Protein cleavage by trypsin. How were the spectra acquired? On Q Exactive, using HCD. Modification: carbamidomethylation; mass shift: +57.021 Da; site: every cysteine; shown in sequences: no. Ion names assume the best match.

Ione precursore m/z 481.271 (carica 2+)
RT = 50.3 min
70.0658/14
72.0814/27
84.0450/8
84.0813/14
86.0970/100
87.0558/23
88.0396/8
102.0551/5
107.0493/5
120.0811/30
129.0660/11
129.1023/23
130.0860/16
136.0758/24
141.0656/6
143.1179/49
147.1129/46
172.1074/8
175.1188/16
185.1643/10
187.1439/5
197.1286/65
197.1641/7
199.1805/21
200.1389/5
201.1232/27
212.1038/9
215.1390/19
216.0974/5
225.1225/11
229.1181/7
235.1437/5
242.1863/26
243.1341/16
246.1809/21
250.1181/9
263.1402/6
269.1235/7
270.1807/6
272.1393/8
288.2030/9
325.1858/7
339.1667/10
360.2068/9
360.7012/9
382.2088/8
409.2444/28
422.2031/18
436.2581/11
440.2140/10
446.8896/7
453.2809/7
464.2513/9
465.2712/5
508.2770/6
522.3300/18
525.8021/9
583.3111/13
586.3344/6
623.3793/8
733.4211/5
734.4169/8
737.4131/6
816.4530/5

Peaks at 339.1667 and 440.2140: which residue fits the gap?
The spacing comes out at 101.0473. That corresponds to threonine (T), residue mass 101.0477.

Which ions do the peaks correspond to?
{"72.0814": "Imm-V", "84.0450": "a1", "84.0813": "Imm-K-NH3", "86.0970": "Imm-L/I", "87.0558": "Imm-N", "129.1023": "y1-H2O", "130.0860": "y1-NH3", "136.0758": "Imm-Y", "147.1129": "y1", "187.1439": "int TL-CO", "197.1286": "a2", "215.1390": "int TL", "216.0974": "int NT", "225.1225": "b2", "235.1437": "int YV-CO", "246.1809": "y2", "263.1402": "int YV", "339.1667": "b3", "360.2068": "y6-H2O²⁺", "360.7012": "y6-NH3²⁺", "409.2444": "y3", "422.2031": "b4-H2O", "440.2140": "b4", "522.3300": "y4", "623.3793": "y5", "737.4131": "y6"}

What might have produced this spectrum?
[Gln->pyro-Glu]-QINTLYVK - confident, 99%

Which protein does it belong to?
ATP-dependent Clp protease proteolytic subunit (PSYICH_LOCUS4541, A0A9P0GB64), residues 178 to 185.

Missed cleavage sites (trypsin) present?
There are none.

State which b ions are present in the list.
b2, b3 and b4.